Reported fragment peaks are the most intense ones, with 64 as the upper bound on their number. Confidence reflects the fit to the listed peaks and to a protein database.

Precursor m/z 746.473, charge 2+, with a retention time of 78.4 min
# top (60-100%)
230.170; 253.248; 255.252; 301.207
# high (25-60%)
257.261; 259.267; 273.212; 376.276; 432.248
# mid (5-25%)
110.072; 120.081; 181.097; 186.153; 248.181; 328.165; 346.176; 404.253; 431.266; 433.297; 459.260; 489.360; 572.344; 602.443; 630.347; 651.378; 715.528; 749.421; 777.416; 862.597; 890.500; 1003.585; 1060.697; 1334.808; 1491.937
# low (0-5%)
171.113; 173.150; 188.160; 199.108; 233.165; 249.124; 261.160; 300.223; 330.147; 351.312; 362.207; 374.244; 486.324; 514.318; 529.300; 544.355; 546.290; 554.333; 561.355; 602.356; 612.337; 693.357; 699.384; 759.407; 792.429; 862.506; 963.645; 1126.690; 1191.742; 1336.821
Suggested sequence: (tmt)-AMPTFLLLK(tmt) (fairly confident)
Modifications: a TMT 6/10/11-plex tag on the N-terminus and a TMT 6/10/11-plex tag on K9
Formula: C66[13C]8H124N12[15N]2O15S
Calculated mass: 1490.9300 Da
Bond coverage: 8 of 8
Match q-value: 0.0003
Neutral mass: 1490.931 Da
Assigned peaks: 301.207: b1; 230.170: cleaved tag; 432.248: b2; 376.276: y1; 273.212: a1; 489.360: y2; 777.416: b5; 890.500: b6; 404.253: a2; 1491.937: p; 602.443: y3; 1060.697: y7; 749.421: a5; 459.260: internal PTFL; 328.165: internal PTF-H2O; 1003.585: b7; 630.347: b4; 346.176: internal PTF; 120.081: imm. F; 715.528: y4; 572.344: internal PTFLL; 862.597: y5; 862.506: a6; 1191.742: y8; 759.407: b5-H2O; 602.356: a4; 330.147: internal MPT; 362.207: internal TFL; 612.337: b4-H2O; 529.300: b3; 374.244: internal FLL; 963.645: y6

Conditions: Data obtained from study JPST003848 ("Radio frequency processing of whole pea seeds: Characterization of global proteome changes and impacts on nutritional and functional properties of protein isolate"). Sample source (organism): Lathyrus oleraceus subsp. oleraceus. The sample: material: seed protein isolate. enzyme=trypsin. MS/MS acquired on Q Exactive.